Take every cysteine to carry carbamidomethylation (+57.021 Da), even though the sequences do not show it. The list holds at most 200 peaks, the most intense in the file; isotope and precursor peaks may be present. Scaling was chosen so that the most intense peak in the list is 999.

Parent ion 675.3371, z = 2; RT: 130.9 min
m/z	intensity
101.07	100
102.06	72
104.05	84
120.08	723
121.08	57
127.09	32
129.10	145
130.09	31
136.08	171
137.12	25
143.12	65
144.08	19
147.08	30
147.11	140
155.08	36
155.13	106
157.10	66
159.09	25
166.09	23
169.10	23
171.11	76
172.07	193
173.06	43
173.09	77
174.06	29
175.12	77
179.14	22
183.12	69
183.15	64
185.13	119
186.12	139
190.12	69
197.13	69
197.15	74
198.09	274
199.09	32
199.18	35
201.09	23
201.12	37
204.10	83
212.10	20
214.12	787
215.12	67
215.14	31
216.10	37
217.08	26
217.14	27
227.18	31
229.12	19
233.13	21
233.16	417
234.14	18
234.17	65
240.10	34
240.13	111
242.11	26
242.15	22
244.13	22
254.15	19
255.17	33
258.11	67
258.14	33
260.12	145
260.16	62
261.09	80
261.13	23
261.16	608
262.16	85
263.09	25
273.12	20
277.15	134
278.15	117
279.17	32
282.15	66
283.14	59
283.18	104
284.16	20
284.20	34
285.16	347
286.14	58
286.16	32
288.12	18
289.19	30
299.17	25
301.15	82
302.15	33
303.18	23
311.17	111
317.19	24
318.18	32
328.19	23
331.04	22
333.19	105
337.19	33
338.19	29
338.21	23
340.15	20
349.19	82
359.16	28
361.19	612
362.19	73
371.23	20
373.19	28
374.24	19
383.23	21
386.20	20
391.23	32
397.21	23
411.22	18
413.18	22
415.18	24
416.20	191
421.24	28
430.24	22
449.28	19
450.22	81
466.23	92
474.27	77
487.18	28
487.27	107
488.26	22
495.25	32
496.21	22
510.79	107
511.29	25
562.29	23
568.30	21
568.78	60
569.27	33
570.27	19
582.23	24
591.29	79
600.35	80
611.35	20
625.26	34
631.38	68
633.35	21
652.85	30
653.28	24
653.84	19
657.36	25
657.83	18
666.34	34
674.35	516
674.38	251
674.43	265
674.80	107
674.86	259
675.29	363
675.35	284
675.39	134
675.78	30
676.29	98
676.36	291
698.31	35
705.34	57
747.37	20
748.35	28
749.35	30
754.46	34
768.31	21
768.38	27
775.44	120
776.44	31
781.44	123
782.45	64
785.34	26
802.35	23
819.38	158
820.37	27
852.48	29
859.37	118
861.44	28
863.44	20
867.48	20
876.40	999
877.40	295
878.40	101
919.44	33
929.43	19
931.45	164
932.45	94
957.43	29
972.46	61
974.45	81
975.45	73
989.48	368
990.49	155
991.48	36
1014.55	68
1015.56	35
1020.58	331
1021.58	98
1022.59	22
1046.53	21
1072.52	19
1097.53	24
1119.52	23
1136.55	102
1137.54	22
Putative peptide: [Carbamyl]-GIFLGNNNQAMK
Reliability: 0.99
PTMs: carbamylation on the N-terminus; Error: +2.9 ppm; Explained intensity: 45%; Protein: Dedicator of cytokinesis protein 4 (DOCK4, Q8N1I0); Position in protein: 550-561; Observed mass: 1348.660 Da
Annotation: 101.07 Q immonium, 104.05 M immonium, 120.08 F immonium, 121.08 F immonium isotope, 129.10 y1-H2O, 130.09 y1-NH3, 143.12 LG-CO internal, 144.08 GN-CO internal, 147.11 y1, 171.11 LG internal, 172.07 GN internal, 186.12 a2, 214.12 b2, 215.12 b2 isotope, 233.16 IF-CO internal, 234.17 IF-CO internal isotope, 261.16 IF internal, 262.16 IF internal isotope, 285.16 LGN internal, 286.16 LGN internal isotope, 318.18 FLG internal, 333.19 a3, 349.19 y3, 361.19 b3, 362.19 b3 isotope, 374.24 IFL internal, 474.27 b4, 495.25 y9(2+), 568.78 y10(2+), 591.29 y5, 705.34 y6, 802.35 y7-NH3, 819.38 y7, 820.37 y7 isotope, 859.37 y8-NH3, 876.40 y8, 877.40 y8 isotope, 878.40 y8 2nd isotope, 972.46 y9-NH3, 989.48 y9, 990.49 y9 isotope, 991.48 y9 2nd isotope, 1072.52 b10, 1119.52 y10-NH3, 1136.55 y10, 1137.54 y10 isotope

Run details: The sample was taken from Homo sapiens. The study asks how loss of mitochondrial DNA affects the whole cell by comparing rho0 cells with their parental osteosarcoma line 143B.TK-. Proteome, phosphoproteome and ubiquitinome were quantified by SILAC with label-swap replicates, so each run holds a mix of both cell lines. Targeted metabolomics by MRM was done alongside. Digested with trypsin. Fragmentation: HCD.